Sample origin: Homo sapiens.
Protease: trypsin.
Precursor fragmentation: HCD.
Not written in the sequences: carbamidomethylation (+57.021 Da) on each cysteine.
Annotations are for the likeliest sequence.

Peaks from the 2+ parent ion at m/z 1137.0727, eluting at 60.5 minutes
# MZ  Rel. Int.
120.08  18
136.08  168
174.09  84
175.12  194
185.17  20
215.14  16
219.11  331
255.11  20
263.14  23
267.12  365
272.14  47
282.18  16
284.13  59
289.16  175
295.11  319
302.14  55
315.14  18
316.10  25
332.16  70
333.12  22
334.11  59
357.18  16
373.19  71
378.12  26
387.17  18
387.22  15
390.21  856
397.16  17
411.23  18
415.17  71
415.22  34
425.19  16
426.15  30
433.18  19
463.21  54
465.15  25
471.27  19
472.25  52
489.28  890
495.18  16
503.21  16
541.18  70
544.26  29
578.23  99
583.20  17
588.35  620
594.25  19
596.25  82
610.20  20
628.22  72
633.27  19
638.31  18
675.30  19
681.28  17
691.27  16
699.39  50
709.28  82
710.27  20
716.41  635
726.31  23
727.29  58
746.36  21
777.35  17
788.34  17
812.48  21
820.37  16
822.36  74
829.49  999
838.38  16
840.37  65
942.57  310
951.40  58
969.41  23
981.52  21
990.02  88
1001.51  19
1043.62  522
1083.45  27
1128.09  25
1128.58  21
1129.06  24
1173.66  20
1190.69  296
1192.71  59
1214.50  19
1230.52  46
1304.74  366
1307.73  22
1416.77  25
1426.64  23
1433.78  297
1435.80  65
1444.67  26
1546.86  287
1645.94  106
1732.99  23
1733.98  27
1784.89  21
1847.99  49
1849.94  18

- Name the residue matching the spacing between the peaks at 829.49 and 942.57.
  Here the gap is 113.08, a match for leucine or isoleucine (L/I) with its residue mass of 113.08.

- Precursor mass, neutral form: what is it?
  It is 2272.131 Da, since (m/z − 1.00728) × 2 gives that value.

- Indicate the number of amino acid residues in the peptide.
  A total of 19 residues.

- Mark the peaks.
  829.49 (y7), 489.28 (y4), 390.21 (y3), 716.41 (y6), 588.35 (y5), 1043.62 (y9), 1304.74 (y11), 267.12 (a2), 295.11 (b2), 942.57 (y8), 1433.78 (y12), 1190.69 (y10), 1546.86 (y13), 175.12 (y1), 289.16 (y2), 136.08 (imm(Y)), 1645.94 (y14), 990.02 (y17++), 628.22 (b5), 373.19 (y3-NH3), 541.18 (b4), 840.37 (b7), 284.13 (internal N(+0.98)SV-H2O), 334.11 (internal MN(+0.98)S), 951.40 (b8-H2O), 302.14 (internal N(+0.98)SV), 472.25 (y4-NH3), 1847.99 (y16), 272.14 (y2-NH3), 1230.52 (b10), 426.15 (b3), 1083.45 (b9), 378.12 (internal MMN(+0.98)), 1444.67 (b12), 316.10 (internal MN(+0.98)S-H2O), 465.15 (internal MMN(+0.98)S), 969.41 (b8), 1426.64 (b12-H2O), 1173.66 (y10-NH3), 610.20 (b5-H2O), 471.27 (y4-H2O), 120.08 (imm(F)), 215.14 (internal TI), 357.18 (internal LEN)

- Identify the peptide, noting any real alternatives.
  YMMN(+0.98)SVLENFTILQVVTNR
Estimated confidence: very high

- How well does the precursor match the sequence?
  Computed m/z 1137.0689, giving +3.4 ppm error.

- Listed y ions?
  y1, y2, y3, y4, y5, y6, y7, y8, y9, y10, y11, y12, y13, y14, y16 and y17.